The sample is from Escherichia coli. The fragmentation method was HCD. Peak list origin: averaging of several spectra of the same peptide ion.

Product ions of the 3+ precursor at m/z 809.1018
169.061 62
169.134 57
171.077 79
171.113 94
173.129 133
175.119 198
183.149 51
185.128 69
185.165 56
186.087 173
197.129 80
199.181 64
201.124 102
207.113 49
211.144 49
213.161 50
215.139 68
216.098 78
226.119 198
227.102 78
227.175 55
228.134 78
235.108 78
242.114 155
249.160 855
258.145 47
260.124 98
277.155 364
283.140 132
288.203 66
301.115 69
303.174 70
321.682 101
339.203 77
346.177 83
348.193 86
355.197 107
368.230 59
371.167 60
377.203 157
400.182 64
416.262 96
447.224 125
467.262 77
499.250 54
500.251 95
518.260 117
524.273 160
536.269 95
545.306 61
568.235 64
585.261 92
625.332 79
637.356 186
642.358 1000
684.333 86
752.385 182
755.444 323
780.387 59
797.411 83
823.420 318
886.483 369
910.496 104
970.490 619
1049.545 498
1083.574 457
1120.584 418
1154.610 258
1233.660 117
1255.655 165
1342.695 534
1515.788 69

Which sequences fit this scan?
GQNADVVLLGPQIAYMLPEIQR
Posterior probability: 0.99
Other possibilities: none

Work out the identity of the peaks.
175.119	y1+
303.174	y2+
416.262	y3+
545.306	y4+
642.358	y5+
321.682	y5++
755.444	y6+
886.483	y7+
1049.545	y8+
1120.584	y9+
1233.660	y10+
1515.788	y13+
186.087	b2+
371.167	b4+
585.261	b6+
684.333	b7+
797.411	b8+
910.496	b9+
625.332	y5-NH3+
169.061	b2-NH3+
568.235	b6-NH3+
780.387	b8-NH3+
283.140	int(GPQ)
301.115	int(NAD)
339.203	int(PQI)
348.193	int(IAY)
400.182	int(NADV)

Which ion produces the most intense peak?
The annotation at m/z 642.358 is y5+, which stands for the last 5 residues (PEIQR), charge 1+.

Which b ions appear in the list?
b2, b4, b6, b7, b8 and b9.

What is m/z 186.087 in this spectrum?
m/z 186.087 is assigned as b2+, that is, the first 2 residues (GQ), charge 1+.